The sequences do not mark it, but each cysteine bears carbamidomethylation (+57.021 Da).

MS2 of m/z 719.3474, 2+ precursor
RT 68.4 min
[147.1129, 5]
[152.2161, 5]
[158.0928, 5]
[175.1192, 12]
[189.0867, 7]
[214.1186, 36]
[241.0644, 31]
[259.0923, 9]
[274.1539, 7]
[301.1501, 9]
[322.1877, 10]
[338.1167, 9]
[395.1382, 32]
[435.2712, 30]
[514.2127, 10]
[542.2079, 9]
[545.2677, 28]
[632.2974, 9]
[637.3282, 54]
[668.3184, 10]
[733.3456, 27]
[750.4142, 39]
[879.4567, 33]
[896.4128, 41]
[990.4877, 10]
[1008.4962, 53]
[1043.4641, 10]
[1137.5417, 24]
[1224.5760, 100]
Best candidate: GK[Formyl]SEEELSDLFR
Conf.: medium, 75%
Other possibilities: [Formyl]-GKSEEELSDLFR - very low, 15%
The site of the modification is ambiguous.
Species: Mus musculus
Precursor neutral mass: 1436.680 Da
Matched peaks (first sequence): 158.0928 is y1-NH3, 175.1192 is y1, 214.1186 is b2, 259.0923 is EE internal, 301.1501 is b3, 322.1877 is y2, 435.2712 is y3, 542.2079 is b5-NH3, 637.3282 is y5, 750.4142 is y6, 879.4567 is y7, 990.4877 is y8-H2O, 1008.4962 is y8, 1137.5417 is y9, 1224.5760 is y10

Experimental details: This sample is of Mus musculus origin. The study examines homozygous knock-in mice carrying the myofibrillar myopathy-associated filamin C p.W2711X truncation to uncover mechanisms of sarcomeric lesion formation. Type I and type II fibers were laser-microdissected from soleus muscle of homozygous and wild-type mice and compared by label-free spectral-counting proteomics. The sample: material: soleus muscle fiber sarcoplasm, laser-microdissected; extract: tryptic digest. For digestion, trypsin was used. Mass spectrometer used: Q Exactive.